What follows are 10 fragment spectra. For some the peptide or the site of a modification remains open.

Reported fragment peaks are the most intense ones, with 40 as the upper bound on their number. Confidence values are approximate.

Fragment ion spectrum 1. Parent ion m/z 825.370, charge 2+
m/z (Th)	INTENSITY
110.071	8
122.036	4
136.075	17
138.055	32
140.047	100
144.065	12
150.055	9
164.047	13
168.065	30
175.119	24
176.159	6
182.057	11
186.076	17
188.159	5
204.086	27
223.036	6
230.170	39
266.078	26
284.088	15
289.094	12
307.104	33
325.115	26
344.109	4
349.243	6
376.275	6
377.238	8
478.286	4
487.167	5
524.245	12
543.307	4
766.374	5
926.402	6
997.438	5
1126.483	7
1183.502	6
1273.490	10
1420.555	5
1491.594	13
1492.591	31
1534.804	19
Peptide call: [TMT6plex]-FTC[Carbamidomethyl]QC[Carbamidomethyl]AEGYER, 0.99
Explained peaks: 136.075 = imm Y | 175.119 = y1 | 230.170 = intact tag | 349.243 = a1 | 377.238 = b1 | 478.286 = b2 | 524.245 = y4 | 766.374 = b4 | 926.402 = b5 | 997.438 = b6 | 1126.483 = b7 | 1183.502 = b8 | 1273.490 = y10

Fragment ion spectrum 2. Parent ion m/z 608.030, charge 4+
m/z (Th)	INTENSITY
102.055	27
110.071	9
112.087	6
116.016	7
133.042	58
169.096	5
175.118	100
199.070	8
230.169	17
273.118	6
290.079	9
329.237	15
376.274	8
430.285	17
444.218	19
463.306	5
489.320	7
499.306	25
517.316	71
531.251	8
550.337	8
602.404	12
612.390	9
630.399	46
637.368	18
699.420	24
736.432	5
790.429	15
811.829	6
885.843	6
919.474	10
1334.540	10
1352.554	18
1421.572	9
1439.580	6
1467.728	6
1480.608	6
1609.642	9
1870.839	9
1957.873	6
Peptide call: [TMT6plex]-VTSLC[Carbamidomethyl]EASPALVENC[Carbamidomethyl]SPGDR, carrying a potassium ion in place of a proton (+37.956 Da) at an undetermined site, 0.90
Explained peaks: 102.055 = imm E | 112.087 = imm R-NH3 | 133.042 = imm C(cam) | 169.096 = internal PA | 175.118 = y1 | 230.169 = intact tag | 273.118 = y2-NH3 | 290.079 = internal C[Carbamidomethyl]E | 329.237 = b1 | 430.285 = b2 | 444.218 = y4 | 489.320 = a3 | 499.306 = b3-H2O | 517.316 = b3 | 531.251 = y5 | 602.404 = a4 | 612.390 = b4-H2O | 630.399 = b4 | 790.429 = b5 | 811.829 = y15-NH3^2 | 919.474 = b6 | 1334.540 = y12-H2O | 1352.554 = y12 | 1421.572 = y13-H2O | 1439.580 = y13

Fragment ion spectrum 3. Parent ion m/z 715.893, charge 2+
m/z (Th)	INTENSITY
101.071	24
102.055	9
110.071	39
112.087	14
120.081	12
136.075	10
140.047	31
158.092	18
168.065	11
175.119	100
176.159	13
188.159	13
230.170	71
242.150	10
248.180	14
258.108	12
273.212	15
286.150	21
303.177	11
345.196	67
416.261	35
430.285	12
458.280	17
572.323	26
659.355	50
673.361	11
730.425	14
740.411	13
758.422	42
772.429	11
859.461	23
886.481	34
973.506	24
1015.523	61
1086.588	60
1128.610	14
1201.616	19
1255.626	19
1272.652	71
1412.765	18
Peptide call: [TMT6plex]-DLNSVQQ[Deamidated]LQR, 0.98
Explained peaks: 101.071 = imm Q | 112.087 = imm R-NH3 | 158.092 = y1-NH3 | 175.119 = y1 | 230.170 = intact tag | 242.150 = internal LQ | 258.108 = internal QQ[Deamidated] | 286.150 = y2-NH3 | 303.177 = y2 | 345.196 = b1 | 416.261 = y3 | 430.285 = a2 | 458.280 = b2 | 572.323 = b3 | 659.355 = b4 | 673.361 = y5 | 730.425 = a5 | 740.411 = b5-H2O | 758.422 = b5 | 772.429 = y6 | 859.461 = y7 | 886.481 = b6 | 973.506 = y8 | 1015.523 = b7 | 1086.588 = y9 | 1128.610 = b8

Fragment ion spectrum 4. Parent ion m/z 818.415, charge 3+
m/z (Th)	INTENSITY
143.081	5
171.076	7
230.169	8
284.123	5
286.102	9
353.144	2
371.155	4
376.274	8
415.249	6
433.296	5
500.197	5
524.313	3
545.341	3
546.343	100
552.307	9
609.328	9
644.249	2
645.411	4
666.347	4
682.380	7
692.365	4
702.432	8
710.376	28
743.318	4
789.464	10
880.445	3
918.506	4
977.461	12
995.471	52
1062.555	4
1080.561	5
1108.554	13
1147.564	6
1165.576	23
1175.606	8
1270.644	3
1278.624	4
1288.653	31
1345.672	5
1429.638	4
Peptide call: [TMT6plex]-GQHGTP[Oxidation]GDIGP[Oxidation]P[Oxidation]GSESGVP[Oxidation]GK[TMT6plex], 0.75
Explained peaks: 143.081 = internal P[Oxidation]G-CO | 171.076 = internal P[Oxidation]G | 230.169 = intact tag | 284.123 = internal GP[Oxidation]P[Oxidation] | 286.102 = internal P[Oxidation]GD | 371.155 = internal P[Oxidation]P[Oxidation]GS | 376.274 = y1 | 415.249 = b2 | 433.296 = y2 | 500.197 = internal P[Oxidation]P[Oxidation]GSE | 524.313 = a3 | 546.343 = y3 | 552.307 = b3 | 609.328 = b4 | 645.411 = y4 | 682.380 = a5 | 692.365 = b5-H2O | 702.432 = y5 | 710.376 = b5 | 789.464 = y6 | 880.445 = b7 | 918.506 = y7 | 977.461 = b8-H2O | 995.471 = b8 | 1062.555 = y9 | 1080.561 = a9 | 1108.554 = b9 | 1147.564 = b10-H2O | 1165.576 = b10 | 1175.606 = y10 | 1270.644 = y11-H2O | 1278.624 = b11 | 1288.653 = y11 | 1345.672 = y12

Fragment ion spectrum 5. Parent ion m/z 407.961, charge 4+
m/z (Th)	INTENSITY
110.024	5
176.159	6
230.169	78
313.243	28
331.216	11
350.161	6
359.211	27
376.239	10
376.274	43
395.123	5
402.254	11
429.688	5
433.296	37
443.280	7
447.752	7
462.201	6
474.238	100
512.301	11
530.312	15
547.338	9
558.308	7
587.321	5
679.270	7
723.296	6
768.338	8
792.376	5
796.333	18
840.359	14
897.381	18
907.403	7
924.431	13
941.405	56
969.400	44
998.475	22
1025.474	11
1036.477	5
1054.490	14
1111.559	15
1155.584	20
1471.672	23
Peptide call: [TMT6plex]-EDITNELNGK[TMT6plex] with a calcium ion in place of two protons (+37.947 Da) (unlocalised), 0.90
Explained peaks: 230.169 = intact tag | 331.216 = a1 | 359.211 = b1 | 376.274 = y1 | 395.123 = internal NE[Cation:Ca]L | 433.296 = y2 | 474.238 = b2 | 530.312 = y3-NH3 | 547.338 = y3 | 587.321 = b3 | 924.431 = y6-NH3 | 941.405 = a6 | 969.400 = b6 | 1025.474 = y7-NH3 | 1155.584 = y8

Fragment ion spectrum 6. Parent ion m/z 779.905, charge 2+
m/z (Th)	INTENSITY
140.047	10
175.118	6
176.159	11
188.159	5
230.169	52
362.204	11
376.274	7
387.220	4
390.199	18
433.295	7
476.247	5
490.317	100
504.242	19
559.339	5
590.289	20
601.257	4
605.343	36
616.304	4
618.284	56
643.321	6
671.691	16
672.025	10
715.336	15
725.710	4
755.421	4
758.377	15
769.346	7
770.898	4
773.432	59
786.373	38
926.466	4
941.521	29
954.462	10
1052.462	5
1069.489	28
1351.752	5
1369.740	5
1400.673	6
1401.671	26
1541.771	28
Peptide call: [TMT6plex]-C[Carbamidomethyl]NNPAPAN[Deamidated]GGK[TMT6plex], 0.99
Explained peaks: 230.169 = intact tag | 362.204 = a1 | 376.274 = y1 | 387.220 = y6^2 | 390.199 = b1 | 433.295 = y2 | 476.247 = a2 | 490.317 = y3 | 504.242 = b2 | 590.289 = a3 | 601.257 = b3-NH3 | 605.343 = y4 | 618.284 = b3 | 715.336 = b4 | 758.377 = a5 | 769.346 = b5-NH3 | 770.898 = prec-H2O^2 | 773.432 = y6 | 786.373 = b5 | 926.466 = a7 | 941.521 = y8 | 954.462 = b7 | 1052.462 = b8-NH3 | 1069.489 = b8

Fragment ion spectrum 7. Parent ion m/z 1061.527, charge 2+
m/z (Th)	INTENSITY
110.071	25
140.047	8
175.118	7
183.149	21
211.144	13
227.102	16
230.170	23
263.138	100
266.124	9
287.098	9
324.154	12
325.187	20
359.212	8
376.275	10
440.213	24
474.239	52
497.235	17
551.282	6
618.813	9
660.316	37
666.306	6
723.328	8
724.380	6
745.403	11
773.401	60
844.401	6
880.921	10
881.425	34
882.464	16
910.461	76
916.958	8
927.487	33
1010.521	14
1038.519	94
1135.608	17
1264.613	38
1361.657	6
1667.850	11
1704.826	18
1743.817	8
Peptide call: [TMT6plex]-EDWLHQPEPLNDGVPF, 0.99
Explained peaks: 110.071 = imm H | 183.149 = internal PL-CO | 211.144 = internal PL | 227.102 = internal PE | 230.170 = intact tag | 263.138 = y2 | 266.124 = internal HQ | 287.098 = internal NDG | 324.154 = internal PEP | 325.187 = internal PLN | 359.212 = b1 | 440.213 = internal PLND | 474.239 = b2 | 497.235 = internal PLNDG | 551.282 = internal PEPLN | 660.316 = b3 | 666.306 = internal PEPLND | 745.403 = a4 | 773.401 = b4 | 880.921 = b13^2 | 882.464 = a5 | 910.461 = b5 | 1010.521 = a6 | 1038.519 = b6 | 1264.613 = b8 | 1361.657 = b9 | 1743.817 = b13-NH3

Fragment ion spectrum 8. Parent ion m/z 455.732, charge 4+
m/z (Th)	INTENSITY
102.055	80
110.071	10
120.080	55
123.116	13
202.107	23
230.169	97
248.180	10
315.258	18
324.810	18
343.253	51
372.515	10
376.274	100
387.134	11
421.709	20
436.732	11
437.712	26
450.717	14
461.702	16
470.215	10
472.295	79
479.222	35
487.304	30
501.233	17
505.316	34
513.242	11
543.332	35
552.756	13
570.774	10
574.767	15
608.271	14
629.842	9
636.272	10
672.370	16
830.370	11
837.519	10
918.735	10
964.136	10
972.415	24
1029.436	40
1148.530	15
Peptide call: [TMT6plex]-LEAEFDTIEEK[TMT6plex] + a calcium ion in place of two protons (+37.947 Da) (site open), 0.90
Explained peaks: 102.055 = imm E | 120.080 = imm F | 230.169 = intact tag | 315.258 = a1 | 343.253 = b1 | 376.274 = y1 | 472.295 = b2 | 487.304 = y2-H2O | 501.233 = y6^2 | 505.316 = y2 | 543.332 = b3 | 574.767 = y7^2 | 672.370 = b4 | 972.415 = b6 | 1148.530 = y7

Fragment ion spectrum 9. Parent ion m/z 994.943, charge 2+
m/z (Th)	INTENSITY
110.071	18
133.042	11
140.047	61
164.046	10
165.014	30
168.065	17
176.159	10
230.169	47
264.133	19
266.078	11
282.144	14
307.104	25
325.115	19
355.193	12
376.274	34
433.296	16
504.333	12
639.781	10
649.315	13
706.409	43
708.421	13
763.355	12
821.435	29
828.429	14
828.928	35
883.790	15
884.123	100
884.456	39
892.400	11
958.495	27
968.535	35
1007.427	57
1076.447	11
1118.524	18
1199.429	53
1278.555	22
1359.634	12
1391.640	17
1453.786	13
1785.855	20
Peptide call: C[Carbamidomethyl]TGPDVC[Carbamidomethyl]AC[Carbamidomethyl]PYGFAGK[TMT6plex], 0.85
Explained peaks: 133.042 = a1 | 230.169 = intact tag | 376.274 = y1 | 433.296 = y2 | 504.333 = y3 | 708.421 = y5 | 968.535 = y7 | 1359.634 = y10

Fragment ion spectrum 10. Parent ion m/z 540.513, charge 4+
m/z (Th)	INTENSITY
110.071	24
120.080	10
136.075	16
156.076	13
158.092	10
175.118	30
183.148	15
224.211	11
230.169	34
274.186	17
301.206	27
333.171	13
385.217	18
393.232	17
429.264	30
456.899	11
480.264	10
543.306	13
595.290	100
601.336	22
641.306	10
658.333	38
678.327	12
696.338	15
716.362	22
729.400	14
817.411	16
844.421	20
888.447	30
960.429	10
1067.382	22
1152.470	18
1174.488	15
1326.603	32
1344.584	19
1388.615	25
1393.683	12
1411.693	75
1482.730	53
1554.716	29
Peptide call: [TMT6plex]-AQNDITLPYLAEC[Carbamidomethyl]EVR plus a calcium ion in place of two protons (+37.947 Da), site not determined, 0.90
Explained peaks: 136.075 = imm Y | 158.092 = y1-NH3 | 175.118 = y1 | 230.169 = intact tag | 274.186 = y2 | 301.206 = b1 | 385.217 = y3-H2O | 429.264 = b2 | 543.306 = b3 | 641.306 = b4-NH3 | 658.333 = b4 | 1174.488 = y9 | 1388.615 = y11

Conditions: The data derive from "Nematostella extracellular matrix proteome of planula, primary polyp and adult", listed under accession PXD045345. Sample origin: Nematostella vectensis. The digestion used trypsin. Acquisition instrument: Q Exactive.